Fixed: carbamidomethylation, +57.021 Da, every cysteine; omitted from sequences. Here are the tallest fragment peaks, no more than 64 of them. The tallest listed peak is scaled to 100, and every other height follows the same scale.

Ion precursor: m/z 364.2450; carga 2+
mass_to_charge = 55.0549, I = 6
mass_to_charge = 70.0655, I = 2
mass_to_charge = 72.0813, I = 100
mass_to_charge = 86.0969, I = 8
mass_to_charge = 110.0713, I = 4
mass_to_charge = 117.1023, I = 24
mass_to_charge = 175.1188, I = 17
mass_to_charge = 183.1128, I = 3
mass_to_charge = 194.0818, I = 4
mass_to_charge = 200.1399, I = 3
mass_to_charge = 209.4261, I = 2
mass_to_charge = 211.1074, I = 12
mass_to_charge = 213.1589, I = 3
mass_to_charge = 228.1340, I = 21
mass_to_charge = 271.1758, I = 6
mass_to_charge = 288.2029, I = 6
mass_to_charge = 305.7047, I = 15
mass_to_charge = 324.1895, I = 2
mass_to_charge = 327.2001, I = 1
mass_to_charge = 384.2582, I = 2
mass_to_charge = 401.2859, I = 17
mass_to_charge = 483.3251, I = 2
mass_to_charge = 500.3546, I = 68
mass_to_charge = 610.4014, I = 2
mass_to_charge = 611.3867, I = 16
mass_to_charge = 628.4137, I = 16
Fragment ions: 175.1188 = y1 +R, 288.2029 = y2 +L, 401.2859 = y3 +L, 500.3546 = y4 +V, 228.1340 = b3 +GAV, 327.2001 = b4 +V, 271.1758 = y2-NH3, 384.2582 = y3-NH3, 483.3251 = y4-NH3, 200.1399 = a3, 213.1589 = int VL, 72.0813 = Imm-V, 86.0969 = Imm-L/I
Peptide candidates: {"GAVVLLR": "80%", "VGGLLLR": "15%"}
Different peptides fit this precursor.

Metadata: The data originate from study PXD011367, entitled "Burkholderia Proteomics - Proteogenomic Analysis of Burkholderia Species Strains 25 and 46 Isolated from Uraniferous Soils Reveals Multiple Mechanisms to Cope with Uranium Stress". The sample comes from Burkholderia sp. H5.7(2011). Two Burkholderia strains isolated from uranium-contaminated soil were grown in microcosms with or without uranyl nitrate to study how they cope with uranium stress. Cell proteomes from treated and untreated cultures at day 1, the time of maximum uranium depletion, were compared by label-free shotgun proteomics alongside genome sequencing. Sample conditions: strain: SRS-46; genome: SAMN08567954; material: cells; treatment: untreated (no uranium); dose: 0 µM uranium; time: 1 day; medium: 4 M medium with 0.04% yeast extract. The sample was digested using trypsin. Tandem mass spectra were obtained on Q Exactive.